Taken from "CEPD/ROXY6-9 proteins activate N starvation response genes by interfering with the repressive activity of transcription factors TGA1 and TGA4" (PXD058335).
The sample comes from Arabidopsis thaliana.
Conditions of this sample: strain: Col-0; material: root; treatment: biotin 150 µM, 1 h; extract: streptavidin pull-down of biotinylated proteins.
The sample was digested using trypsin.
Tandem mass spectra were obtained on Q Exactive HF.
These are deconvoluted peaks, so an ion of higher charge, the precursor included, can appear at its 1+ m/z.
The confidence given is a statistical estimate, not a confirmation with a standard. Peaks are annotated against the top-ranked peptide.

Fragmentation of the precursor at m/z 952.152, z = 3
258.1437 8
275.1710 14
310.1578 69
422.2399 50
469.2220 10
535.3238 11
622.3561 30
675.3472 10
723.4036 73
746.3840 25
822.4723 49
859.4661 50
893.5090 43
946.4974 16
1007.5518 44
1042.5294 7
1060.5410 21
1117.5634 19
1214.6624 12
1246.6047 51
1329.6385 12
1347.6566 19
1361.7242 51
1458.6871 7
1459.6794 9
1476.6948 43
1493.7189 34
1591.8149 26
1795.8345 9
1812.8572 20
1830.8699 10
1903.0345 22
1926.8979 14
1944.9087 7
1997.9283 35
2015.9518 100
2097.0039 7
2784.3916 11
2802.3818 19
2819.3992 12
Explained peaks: y2 +QK 275.1710, y3 +F 422.2399, y4 +I 535.3238, y5 +S 622.3561, y6 +T 723.4036, y7 +V 822.4723, y8 +A 893.5090, y9 +N 1007.5518, y10 +K[+226.0776] 1361.7242, y12 +TE 1591.8149, b14 1493.7189, y2-NH3 258.1437, b6-NH3 675.3472, b7-NH3 746.3840, b8-NH3 859.4661, b9-NH3 946.4974, b10-NH3 1060.5410, b11-NH3 1117.5634, b12-NH3 1246.6047, b13-NH3 1347.6566, b14-NH3 1476.6948, b15-NH3 1830.8699, b16-NH3 1944.9087, b17-NH3 2015.9518, K[+226.0776]N internal 469.2220
Proposed peptide: QVIVDHALSNGETEK[+226.0776]NAVTSIFQK (0.40)
Measured neutral mass: 2853.434 Da